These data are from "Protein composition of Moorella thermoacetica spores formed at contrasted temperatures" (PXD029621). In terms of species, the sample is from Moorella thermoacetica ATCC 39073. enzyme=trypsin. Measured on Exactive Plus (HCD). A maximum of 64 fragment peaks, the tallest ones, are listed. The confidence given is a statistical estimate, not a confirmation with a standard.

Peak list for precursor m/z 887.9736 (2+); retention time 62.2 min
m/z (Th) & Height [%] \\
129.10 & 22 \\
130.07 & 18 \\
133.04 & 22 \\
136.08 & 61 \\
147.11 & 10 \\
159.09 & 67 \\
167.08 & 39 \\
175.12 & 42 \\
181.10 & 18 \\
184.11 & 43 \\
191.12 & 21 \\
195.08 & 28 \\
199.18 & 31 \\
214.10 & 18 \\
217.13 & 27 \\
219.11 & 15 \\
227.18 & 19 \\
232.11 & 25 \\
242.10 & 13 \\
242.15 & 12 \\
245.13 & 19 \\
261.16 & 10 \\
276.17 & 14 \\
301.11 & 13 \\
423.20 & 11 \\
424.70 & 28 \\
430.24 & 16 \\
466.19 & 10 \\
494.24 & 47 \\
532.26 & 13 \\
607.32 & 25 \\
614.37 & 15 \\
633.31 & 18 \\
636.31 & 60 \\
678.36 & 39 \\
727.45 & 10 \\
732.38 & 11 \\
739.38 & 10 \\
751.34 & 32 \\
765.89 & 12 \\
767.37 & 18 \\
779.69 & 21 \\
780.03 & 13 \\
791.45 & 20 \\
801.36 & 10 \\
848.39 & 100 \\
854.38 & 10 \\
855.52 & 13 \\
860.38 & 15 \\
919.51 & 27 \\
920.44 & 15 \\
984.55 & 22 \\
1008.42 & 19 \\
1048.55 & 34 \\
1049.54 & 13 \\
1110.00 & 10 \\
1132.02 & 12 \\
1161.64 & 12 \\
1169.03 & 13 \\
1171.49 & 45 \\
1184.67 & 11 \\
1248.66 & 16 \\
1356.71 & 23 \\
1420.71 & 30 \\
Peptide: ILQGDSLEQLAIAM[Oxidation]TR (prob. 99%)
Mods: oxidation on M14
Precursor error: +1.8 ppm
Intensity explained: 30%
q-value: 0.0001
Organism: Moorella thermoacetica
Neutral mass: 1773.933 Da
Residues whose order the peaks leave open: G4-D5
Peak labels: y1 175.12 | a2 199.18 | b2 227.18 | y2 276.17 | internal QGD 301.11 | y3 423.20 | y4-CH4SO 430.24 | y4 494.24 | y5 607.32 | y6 678.36 | y14-H2O(2+) 765.89 | y7 791.45 | y8 919.51 | y9-CH4SO 984.55 | y9 1048.55 | y10 1161.64 | y11 1248.66 | y13-CH4SO 1356.71 | y13 1420.71